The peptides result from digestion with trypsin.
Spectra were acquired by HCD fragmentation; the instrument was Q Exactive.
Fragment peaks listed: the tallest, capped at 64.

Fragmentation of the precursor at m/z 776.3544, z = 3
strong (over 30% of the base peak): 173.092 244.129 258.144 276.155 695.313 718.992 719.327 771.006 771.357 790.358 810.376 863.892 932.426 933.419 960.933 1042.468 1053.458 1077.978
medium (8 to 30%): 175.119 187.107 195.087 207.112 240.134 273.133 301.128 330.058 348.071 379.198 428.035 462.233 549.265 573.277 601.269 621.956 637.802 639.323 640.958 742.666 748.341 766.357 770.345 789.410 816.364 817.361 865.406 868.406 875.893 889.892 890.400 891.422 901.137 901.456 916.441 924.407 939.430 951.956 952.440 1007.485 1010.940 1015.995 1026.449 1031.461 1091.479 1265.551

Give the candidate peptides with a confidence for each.
1) TAAYGHFGRTPDNEGGFSWEK (firm)

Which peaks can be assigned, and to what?
mz,ion
960.933,y17(2+)
244.129,b3
173.092,b2
719.327,y19(3+) isotope
863.892,y15(2+)
718.992,y19(3+)
790.358,y14(2+)
933.419,b18(2+)
1077.978,y19(2+)
1042.468,y18(2+)
932.426,y16(2+)
1053.458,y9
258.144,y2-H2O
695.313,y18(3+)
276.155,y2
810.376,y7
770.345,precursor-H2O(3+)
924.407,b18-H2O(2+)
601.269,b6
637.802,b12(2+)
549.265,y4
748.341,b7
462.233,y3
1265.551,y11
890.400,b17(2+) isotope
573.277,a6
1026.449,b19(2+)
742.666,y20(3+)
889.892,b17(2+)
939.430,y8
816.364,b16(2+)
195.087,internal-GH